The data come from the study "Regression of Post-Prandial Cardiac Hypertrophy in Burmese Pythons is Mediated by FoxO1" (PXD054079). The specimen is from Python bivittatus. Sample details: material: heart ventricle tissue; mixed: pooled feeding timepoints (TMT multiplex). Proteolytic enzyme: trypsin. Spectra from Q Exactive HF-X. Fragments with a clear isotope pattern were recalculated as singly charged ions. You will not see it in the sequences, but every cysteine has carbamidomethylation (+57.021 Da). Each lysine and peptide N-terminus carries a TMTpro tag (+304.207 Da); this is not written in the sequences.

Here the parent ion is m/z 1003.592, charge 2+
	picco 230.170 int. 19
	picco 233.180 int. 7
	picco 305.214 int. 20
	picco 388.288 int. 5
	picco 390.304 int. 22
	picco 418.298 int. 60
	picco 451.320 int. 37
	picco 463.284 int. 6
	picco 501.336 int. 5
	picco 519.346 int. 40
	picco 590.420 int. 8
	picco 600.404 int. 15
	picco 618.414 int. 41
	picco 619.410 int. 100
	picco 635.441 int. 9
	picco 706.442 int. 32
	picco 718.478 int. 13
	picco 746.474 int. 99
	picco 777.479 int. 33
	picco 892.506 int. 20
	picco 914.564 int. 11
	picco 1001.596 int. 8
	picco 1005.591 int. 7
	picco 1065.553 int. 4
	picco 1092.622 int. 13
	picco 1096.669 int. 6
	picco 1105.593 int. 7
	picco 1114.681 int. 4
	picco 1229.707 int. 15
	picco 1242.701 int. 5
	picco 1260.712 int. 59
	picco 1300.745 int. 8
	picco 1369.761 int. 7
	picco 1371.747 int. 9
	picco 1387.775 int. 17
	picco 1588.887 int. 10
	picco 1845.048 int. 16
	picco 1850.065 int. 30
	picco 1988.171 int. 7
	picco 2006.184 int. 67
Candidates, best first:
#1 ITVQPASIDASPAK (99%)
PTMs: only the fixed ones
Molecular formula: C77[13C]14H154N18[15N]4O27
Calculated mass: 2005.1705 Da
Explained intensity: 88%
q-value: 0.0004
Stretches of unproven order: P5-A6, P12-A13
What each peak is: cleaved tag = 305.214, a1 = 390.304, b1 = 418.298, y1 = 451.320, b2-H2O = 501.336, b2 = 519.346, a3 = 590.420, b3-H2O = 600.404, b3 = 618.414, y3 = 619.410, y4 = 706.442, a4 = 718.478, b4 = 746.474, y5 = 777.479, y6 = 892.506, b6 = 914.564, b7 = 1001.596, y7 = 1005.591, y8 = 1092.622, b8-H2O = 1096.669, b8 = 1114.681, b9 = 1229.707, y10-H2O = 1242.701, y10 = 1260.712, b10 = 1300.745, b11-H2O = 1369.761, y11-NH3 = 1371.747, b11 = 1387.775, y13 = 1588.887, prec = 2006.184